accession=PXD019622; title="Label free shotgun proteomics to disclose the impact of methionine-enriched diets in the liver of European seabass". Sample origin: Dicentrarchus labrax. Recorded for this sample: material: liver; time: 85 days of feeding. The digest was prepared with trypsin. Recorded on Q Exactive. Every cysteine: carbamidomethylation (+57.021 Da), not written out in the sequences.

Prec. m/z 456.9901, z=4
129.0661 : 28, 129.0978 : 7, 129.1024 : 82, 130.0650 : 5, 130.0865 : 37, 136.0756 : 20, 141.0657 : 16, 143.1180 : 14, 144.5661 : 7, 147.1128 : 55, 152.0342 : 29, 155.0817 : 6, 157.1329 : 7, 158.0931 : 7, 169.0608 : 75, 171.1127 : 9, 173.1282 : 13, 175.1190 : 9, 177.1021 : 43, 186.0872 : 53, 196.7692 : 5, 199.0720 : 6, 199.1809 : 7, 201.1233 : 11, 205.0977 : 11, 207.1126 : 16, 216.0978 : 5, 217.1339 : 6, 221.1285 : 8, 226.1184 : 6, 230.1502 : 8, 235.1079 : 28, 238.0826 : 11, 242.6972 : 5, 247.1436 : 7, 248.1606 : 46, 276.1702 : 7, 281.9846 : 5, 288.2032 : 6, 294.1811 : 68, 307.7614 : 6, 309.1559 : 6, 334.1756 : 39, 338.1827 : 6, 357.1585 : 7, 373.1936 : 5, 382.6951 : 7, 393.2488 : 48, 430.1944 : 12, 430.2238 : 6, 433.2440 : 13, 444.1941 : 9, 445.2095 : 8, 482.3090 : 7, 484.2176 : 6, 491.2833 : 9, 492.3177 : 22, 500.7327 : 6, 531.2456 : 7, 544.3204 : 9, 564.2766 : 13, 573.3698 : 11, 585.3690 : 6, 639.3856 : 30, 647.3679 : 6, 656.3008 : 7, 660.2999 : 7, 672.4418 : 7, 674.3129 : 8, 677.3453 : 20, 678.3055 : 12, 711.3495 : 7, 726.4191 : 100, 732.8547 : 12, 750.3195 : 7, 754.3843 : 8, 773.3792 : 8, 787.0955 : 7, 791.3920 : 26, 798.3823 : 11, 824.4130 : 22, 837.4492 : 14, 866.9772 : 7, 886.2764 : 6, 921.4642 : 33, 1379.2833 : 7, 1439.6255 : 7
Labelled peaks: 129.10 = y_1-H2O, 130.09 = y_1-NH3, 143.12 = a_2, 147.11 = y_1, 171.11 = b_2, 230.15 = y_2-H2O, 248.16 = y_2, 430.19 = GEKD internal, 491.28 = y_4, 674.31 = PFGEKD internal, 677.35 = y_6, 754.38 = y_13 2+, 773.38 = b_7-H2O, 791.39 = b_7, 824.41 = y_7, 921.46 = y_8
Candidates, best first:
1) IGFTDKELPFGEKDTK (99%)
Elemental formula: C83H129N19O27 | Error: +0.4 ppm | Intensity explained: 28% | Backbone bonds with an ion: 9 of 15 | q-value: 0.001 | Neutral mass: 1823.931 Da